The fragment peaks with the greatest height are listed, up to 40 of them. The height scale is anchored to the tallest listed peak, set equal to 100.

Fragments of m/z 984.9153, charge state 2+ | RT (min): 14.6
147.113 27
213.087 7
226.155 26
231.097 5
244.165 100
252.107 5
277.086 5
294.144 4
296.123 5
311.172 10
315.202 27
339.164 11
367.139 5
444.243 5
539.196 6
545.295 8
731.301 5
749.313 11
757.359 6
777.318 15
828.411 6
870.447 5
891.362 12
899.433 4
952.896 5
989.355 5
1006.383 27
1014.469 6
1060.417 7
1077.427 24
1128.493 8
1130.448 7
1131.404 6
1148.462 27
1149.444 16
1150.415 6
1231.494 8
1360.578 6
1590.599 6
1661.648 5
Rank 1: (pyro)-QNLEGDHNDAAM(ox)ETEAPK, confident, 99%
Modified residues: cyclisation to pyroglutamate on the N-terminus and oxidation on M12 | Monoisotopic mass: 1967.8167 Da | Mass error: -0.3 ppm | Intensity explained: 77% | Cleavages seen: 11 of 17 | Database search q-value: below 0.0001 | Source protein: Heat shock 70 kDa protein 4L (Hspa4l, P48722) | Location: 501-518 | Precursor neutral mass: 1967.816 Da | Order not shown by the fragments: Q1-L3, E4-H7, M12-E13
Fragment annotation:
147.113 27 y1
213.087 7 internal ET-H2O
226.155 26 y2-H2O
231.097 5 internal ET
244.165 100 y2
252.107 5 internal HN
277.086 5 internal M(ox)E
294.144 4 ?
296.123 5 ?
311.172 10 a3
315.202 27 y3
339.164 11 b3
367.139 5 ?
444.243 5 y4
539.196 6 ?
545.295 8 y5
731.301 5 ?
749.313 11 ?
757.359 6 ?
777.318 15 b7
828.411 6 y8-CH4SO
870.447 5 ?
891.362 12 b8
899.433 4 ?
952.896 5 ?
989.355 5 b9-NH3
1006.383 27 b9
1014.469 6 y10-CH4SO
1060.417 7 ?
1077.427 24 b10
1128.493 8 ?
1130.448 7 b11-H2O
1131.404 6 ?
1148.462 27 b11
1149.444 16 ?
1150.415 6 ?
1231.494 8 b12-CH4SO
1360.578 6 ?
1590.599 6 ?
1661.648 5 ?

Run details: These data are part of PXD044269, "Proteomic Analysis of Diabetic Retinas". Organism: Mus musculus. Sample conditions: strain: C57BL/6J; material: retina; extract: global proteome (no glycan enrichment). The protein sample was treated with trypsin for digestion. MS instrument: LTQ Orbitrap Velos | fragmentation: HCD.